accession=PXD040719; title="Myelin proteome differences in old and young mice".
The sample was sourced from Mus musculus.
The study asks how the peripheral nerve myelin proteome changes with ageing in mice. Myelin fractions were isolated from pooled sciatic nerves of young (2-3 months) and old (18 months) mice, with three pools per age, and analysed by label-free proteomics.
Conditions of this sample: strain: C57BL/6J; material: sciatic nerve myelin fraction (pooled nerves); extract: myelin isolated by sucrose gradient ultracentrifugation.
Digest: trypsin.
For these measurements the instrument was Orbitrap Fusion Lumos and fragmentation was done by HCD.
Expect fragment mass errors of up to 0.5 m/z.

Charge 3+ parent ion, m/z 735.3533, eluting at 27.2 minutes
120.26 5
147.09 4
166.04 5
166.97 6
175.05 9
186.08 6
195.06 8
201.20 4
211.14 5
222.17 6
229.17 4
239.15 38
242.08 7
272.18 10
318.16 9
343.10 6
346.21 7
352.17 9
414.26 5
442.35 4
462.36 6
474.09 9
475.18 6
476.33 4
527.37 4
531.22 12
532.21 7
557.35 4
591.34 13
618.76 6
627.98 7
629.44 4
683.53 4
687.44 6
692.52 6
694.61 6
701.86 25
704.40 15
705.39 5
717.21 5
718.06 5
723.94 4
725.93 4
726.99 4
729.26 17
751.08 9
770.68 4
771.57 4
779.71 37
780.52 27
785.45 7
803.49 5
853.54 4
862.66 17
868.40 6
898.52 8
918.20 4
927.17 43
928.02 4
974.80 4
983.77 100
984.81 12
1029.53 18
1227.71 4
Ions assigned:
y1 +R	175.05
y4 +SAE	462.36
y5 +E	591.34
y6 +I	704.40
y7 +V	803.49
y11	1227.71
y15++	862.66
y16++ +E	927.17
y17++ +I	983.77
b2 +TH	239.15
b3 +I	352.17
b11++	627.98
b13++ +FV	751.08
y6-NH3	687.44
y7-H2O	785.45
a2	211.14
y6 13C	705.39
Proposed peptide: THIEQRPDCSSFVIESAER
Confidence: 99%
Other candidates: none found
Elemental formula: C92H146N28O33S; Theoretical neutral mass: 2203.0328 Da; Error: +2.4 ppm; Cleavages seen: 10 of 18; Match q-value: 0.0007; Order not fixed by the main ion series: T1-H2, Q5-D8, C9-S11, S16-E18